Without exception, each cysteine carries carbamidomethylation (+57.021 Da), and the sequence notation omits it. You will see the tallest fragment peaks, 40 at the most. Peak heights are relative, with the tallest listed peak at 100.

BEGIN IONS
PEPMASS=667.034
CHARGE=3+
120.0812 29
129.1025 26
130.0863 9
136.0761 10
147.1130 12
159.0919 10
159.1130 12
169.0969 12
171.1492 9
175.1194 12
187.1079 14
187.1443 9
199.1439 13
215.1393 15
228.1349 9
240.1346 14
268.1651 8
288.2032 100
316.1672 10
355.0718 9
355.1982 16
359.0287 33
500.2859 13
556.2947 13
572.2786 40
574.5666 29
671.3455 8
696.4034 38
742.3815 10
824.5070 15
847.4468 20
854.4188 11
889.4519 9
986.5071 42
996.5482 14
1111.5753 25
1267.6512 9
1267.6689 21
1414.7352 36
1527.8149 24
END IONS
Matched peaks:
- imm F, 120.0812
- a2, 159.1130
- b2-H2O, 169.0969
- y1, 175.1194
- b2, 187.1079
- internal TL-CO, 187.1443
- internal TL, 215.1393
- b3-H2O, 240.1346
- y2, 288.2032
- y4, 500.2859
- y10^2+, 556.2947
- y6, 696.4034
- y7, 824.5070
- b17-H2O^2+, 847.4468
- y9, 996.5482
- y10, 1111.5753
- y12, 1267.6689
- y13, 1414.7352
- y14, 1527.8149
Match: VSATLLFGVN(+0.98)GDKPVPDLR
Confidence: confident
Modified residues: deamidation on N10
Chemical formula: C90H147N23O28
Calculated mass: 1998.0786 Da
Share of listed intensity explained: 57%
Bond coverage: 11 of 18
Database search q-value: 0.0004
Protein: GMP phosphodiesterase delta subunit domain-containing protein (30M24.290, Q586Q9)
Protein positions: 93-111
Observed mass: 1998.080 Da
Order not fixed by the main ion series: V1-S2, A3-L5, G8-V9, G11-D12, P14-V15, P16-D17

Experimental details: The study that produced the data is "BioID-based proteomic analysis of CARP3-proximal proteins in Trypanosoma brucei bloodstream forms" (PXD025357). Source organism: Trypanosoma brucei. The study asks which proteins lie close to the flagellar tip protein CARP3, which is needed for social motility and tsetse fly salivary gland colonization in Trypanosoma brucei. Conditions of this sample: material: cells; time: bloodstream form. Proteins were subjected to digestion with trypsin. Instrument of acquisition: Q Exactive. The software merged each recognised isotope cluster into one peak at charge 1.